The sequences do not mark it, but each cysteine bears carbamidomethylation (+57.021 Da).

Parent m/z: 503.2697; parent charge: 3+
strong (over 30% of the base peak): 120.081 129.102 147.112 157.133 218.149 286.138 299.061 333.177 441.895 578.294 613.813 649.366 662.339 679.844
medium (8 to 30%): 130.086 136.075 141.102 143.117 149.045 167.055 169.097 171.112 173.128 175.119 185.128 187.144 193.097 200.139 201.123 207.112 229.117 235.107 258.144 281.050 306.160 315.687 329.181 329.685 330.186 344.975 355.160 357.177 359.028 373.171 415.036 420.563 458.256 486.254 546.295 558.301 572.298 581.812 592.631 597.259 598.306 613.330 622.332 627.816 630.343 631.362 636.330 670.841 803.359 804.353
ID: AIPASGSM(ox)KPTYIR (prob. 90%)
Mods: oxidation on M8
Monoisotopic mass: 1506.7864 Da
Cleavages seen: 5 of 13
Observed mass: 1506.787 Da
Assignments: 157.133 a(2) | 649.366 y(5) | 613.813 y(11)²⁺ | 578.294 y(10)²⁺ | 662.339 y(12)²⁺ | 441.895 y(12)³⁺ | 175.119 y(1) | 630.343 y(12)-CH4SO²⁺ | 546.295 y(10)-CH4SO²⁺ | 136.075 imm(Y) | 581.812 y(11)-CH4SO²⁺ | 185.128 b(2)

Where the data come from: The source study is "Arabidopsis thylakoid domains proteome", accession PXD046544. The sample is from Arabidopsis thaliana. The sample: strain: Col-0; genotype: wild type; material: thylakoid stroma lamellae fraction. Proteins were digested with trypsin. The mass spectrometer used was Q Exactive, with HCD as the fragmentation method.